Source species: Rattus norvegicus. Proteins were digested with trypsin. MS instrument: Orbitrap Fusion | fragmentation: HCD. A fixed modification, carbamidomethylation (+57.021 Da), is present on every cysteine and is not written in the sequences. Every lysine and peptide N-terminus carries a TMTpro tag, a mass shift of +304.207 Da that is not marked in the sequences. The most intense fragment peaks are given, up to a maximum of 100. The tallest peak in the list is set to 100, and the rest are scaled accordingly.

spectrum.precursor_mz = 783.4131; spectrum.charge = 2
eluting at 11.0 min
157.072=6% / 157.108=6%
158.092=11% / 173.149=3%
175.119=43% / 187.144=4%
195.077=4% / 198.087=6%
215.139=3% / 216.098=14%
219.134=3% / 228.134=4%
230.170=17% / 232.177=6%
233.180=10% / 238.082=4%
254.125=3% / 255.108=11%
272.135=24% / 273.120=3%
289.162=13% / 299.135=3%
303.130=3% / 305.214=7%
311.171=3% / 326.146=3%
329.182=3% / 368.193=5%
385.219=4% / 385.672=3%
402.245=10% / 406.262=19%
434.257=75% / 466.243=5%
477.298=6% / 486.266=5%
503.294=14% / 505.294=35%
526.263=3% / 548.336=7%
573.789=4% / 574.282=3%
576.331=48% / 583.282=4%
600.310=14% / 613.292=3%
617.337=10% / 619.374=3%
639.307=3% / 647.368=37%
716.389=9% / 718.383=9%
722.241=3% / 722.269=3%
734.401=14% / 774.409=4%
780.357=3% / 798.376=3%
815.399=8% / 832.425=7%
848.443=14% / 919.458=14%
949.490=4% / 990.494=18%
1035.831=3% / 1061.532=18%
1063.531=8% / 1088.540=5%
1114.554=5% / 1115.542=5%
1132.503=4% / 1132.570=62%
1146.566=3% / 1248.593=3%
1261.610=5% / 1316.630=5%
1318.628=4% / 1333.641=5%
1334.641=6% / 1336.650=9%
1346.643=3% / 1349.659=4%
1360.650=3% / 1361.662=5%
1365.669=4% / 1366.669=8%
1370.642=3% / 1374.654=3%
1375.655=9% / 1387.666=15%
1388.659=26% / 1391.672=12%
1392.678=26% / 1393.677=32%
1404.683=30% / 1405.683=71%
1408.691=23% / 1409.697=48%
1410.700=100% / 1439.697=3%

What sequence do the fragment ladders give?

The precursor ion at m/z 783.4131 carries charge 2+, so its neutral mass is 1564.812 Da.

Start at 19.018 (water plus a proton) and follow the y series from the C-terminus:
y1 175.119: +156.101 = R
y2 289.162: +114.043 = N
y3 402.245: +113.083 = L/I
y4 503.294: +101.049 = T
y5 617.337: +114.043 = N
y6 718.383: +101.046 = T
y7 832.425: +114.042 = N
y8 919.458: +87.033 = S
y9 990.494: +71.036 = A
y10 1061.532: +71.038 = A
y11 1132.570: +71.038 = A
Gap from the last y ion to MH+: 433.25 = E with the terminal +304.21

b series, read from the N-terminus, starting from a proton (1.007):
b1 434.257: +433.250 = E with the terminal +304.21
b2 505.294: +71.037 = A
b3 576.331: +71.037 = A
b4 647.368: +71.037 = A
b5 734.401: +87.033 = S
b6 848.443: +114.042 = N
b7 949.490: +101.047 = T
b8 1063.531: +114.041 = N

EAAASNTNTLNR, calculated mass 1564.813 Da, is the peptide that was matched. Caveat: nothing in these steps tells L from I.

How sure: very strong, 99%
Assigned peaks:
ion	m/z
y1-H2O	157.108
y1-NH3	158.092
y1	175.119
internal TL-CO	187.144
internal NT-H2O	198.087
internal TL	215.139
internal NT	216.098
internal LN	228.134
internal ASN-H2O	255.108
y2-NH3	272.135
internal ASN	273.120
y2	289.162
internal SNT	303.130
tag ion	305.214
internal NTL-H2O	311.171
internal NTL	329.182
y3-NH3	385.219
y3	402.245
a1	406.262
b1	434.257
a2	477.298
y4-NH3	486.266
y4	503.294
b2	505.294
a3	548.336
b3	576.331
y5-NH3	600.310
y5	617.337
a4	619.374
b4	647.368
b5-H2O	716.389
y6	718.383
b5	734.401
p-H2O^2	774.409
y7-NH3	815.399
y7	832.425
b6	848.443
y8	919.458
b7	949.490
y9	990.494
y10	1061.532
b8	1063.531
y11-H2O	1114.554
y11-NH3	1115.542
y11	1132.570
b9-H2O	1146.566